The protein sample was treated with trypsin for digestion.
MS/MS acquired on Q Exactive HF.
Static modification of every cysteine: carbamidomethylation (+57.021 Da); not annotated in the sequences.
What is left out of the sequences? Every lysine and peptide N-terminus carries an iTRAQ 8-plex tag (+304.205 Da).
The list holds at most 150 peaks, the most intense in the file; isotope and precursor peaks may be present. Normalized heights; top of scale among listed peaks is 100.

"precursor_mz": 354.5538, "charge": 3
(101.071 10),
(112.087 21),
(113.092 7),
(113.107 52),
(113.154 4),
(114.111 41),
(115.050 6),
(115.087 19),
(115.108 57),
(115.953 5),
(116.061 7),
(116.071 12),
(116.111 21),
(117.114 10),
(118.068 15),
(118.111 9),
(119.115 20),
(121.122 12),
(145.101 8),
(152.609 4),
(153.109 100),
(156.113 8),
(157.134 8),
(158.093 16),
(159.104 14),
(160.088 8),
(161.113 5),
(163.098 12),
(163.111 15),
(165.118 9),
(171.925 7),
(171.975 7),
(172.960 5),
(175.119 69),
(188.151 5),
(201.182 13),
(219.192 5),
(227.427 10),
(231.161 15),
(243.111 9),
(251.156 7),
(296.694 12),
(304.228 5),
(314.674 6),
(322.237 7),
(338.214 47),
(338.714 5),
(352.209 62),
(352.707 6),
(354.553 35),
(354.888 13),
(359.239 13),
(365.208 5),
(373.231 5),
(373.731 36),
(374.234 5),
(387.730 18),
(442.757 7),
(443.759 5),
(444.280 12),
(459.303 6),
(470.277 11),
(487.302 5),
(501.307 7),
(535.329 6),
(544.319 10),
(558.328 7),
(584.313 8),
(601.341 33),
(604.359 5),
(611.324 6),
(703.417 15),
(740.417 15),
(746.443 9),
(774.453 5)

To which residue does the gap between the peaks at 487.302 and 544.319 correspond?
A residue mass of 57.021, that of glycine (G), matches the observed gap of 57.017.

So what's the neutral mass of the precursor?
From (m/z − 1.00728) × 3 we get 1060.640 Da.

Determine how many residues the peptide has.
Length: 7 residues.

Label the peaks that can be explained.
y1 175.119
b4++ 352.209
reporter ion 115.108
reporter ion 113.107
reporter ion 114.111
parent+++ 354.553
y6 601.341
immonium R-NH3 112.087
reporter ion 116.111
reporter ion 119.115
b5++ 387.730
y1-NH3 158.093
b4 703.417
b1++ 231.161
parent+++ iso1 354.888
y3 359.239
reporter ion 121.122
y4-NH3 470.277
y5 544.319
immonium Q 101.071
reporter ion 117.114
int(GGQ) 243.111
reporter ion 118.111
y6-NH3 584.313
b3-NH3 558.328
b2-NH3++ 251.156
b2-NH3 501.307
b4++ iso1 352.707
int(GG) 115.050
b5 774.453
y4 487.302

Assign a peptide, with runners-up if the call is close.
RGGQALR (prob. 99%)

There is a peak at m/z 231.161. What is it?
The peak at m/z 231.161 is assigned to b1++, which represents the first residue (R), charge 2+.

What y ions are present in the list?
y1, y3, y4, y5 and y6.

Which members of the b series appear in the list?
b1, b4 and b5.